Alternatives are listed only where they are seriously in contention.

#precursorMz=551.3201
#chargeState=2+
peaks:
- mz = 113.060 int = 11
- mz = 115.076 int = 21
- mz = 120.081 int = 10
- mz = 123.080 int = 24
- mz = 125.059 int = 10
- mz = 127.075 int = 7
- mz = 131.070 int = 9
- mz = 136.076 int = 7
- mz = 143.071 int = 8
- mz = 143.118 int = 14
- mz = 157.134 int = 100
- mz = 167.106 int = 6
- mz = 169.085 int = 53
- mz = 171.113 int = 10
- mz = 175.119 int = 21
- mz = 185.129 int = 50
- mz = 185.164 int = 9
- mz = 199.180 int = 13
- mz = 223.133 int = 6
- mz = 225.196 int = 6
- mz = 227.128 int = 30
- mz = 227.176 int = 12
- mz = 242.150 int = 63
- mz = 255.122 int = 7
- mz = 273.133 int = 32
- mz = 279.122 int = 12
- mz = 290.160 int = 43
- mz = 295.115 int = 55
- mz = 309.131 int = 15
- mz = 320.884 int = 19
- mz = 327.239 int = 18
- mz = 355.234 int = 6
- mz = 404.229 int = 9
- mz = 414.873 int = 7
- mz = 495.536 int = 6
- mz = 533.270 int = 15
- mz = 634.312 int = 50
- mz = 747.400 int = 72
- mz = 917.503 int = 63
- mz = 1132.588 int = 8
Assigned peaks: 143.118 = int. LG-CO, 157.134 = a2, 171.113 = int. LG, 175.119 = y1, 185.129 = b2, 199.180 = int. LL-CO, 227.176 = int. LL, 242.150 = b3, 327.239 = a4, 355.234 = b4, 404.229 = y3, 533.270 = y4, 634.312 = y5, 747.400 = y6, 917.503 = y8
Top hit: ALGLLTEQTR [90%]
Chemical formula: C47H84N14O16; Share of listed intensity explained: 55%; Cleavages seen: 7 of 9; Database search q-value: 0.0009; Observed mass: 1100.626 Da; Order taken from the database: A1-L2, Q8-T9

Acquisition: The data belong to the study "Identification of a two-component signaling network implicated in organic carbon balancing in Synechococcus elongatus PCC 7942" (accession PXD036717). Source species: Synechococcus elongatus PCC 7942 = FACHB-805. Sample details: strain: PCC 7942; material: cells; genotype: sucrose export strain (CscB-SPS); extract: streptavidin-enriched biotinylated proteins; comparison: ManS-APEX2 bait versus parent strain without fusion. Digestion protease: trypsin. Mass spectrometer used: Q Exactive. Fragment peaks have been charge-reduced to 1+ wherever their charge could be determined.